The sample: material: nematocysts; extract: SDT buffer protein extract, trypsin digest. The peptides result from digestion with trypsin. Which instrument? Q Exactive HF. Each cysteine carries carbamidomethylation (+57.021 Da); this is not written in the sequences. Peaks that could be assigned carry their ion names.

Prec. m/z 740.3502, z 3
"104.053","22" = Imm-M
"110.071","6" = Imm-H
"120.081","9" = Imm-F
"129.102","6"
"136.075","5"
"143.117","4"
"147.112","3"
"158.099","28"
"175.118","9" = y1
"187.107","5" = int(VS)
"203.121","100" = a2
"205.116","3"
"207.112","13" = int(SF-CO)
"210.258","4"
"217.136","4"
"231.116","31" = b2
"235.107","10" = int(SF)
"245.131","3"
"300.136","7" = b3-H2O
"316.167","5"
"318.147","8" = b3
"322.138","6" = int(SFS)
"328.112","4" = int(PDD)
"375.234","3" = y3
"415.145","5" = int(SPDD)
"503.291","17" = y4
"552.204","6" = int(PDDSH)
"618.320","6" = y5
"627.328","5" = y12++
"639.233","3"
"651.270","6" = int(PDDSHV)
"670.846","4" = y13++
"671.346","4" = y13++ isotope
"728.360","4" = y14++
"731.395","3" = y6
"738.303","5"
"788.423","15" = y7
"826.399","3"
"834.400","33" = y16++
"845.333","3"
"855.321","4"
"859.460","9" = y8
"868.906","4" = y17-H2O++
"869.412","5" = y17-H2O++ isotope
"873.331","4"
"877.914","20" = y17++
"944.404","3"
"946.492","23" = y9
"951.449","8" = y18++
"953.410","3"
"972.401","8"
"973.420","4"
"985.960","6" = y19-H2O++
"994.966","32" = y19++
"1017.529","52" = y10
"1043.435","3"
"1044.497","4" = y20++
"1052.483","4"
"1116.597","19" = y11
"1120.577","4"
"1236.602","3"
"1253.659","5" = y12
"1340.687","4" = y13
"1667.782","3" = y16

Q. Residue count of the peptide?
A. Peptide length = 21 residues.

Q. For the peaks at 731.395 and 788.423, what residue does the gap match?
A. That is a gap of 57.028, so it matches glycine (G) (residue mass 57.021).

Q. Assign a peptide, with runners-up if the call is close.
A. MVSFSPDDSHVASAGLDQSIR - firm

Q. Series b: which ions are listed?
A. b2 and b3.

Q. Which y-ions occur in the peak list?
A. y1, y3, y4, y5, y6, y7, y8, y9, y10, y11, y12, y13, y14, y16, y17, y18, y19 and y20.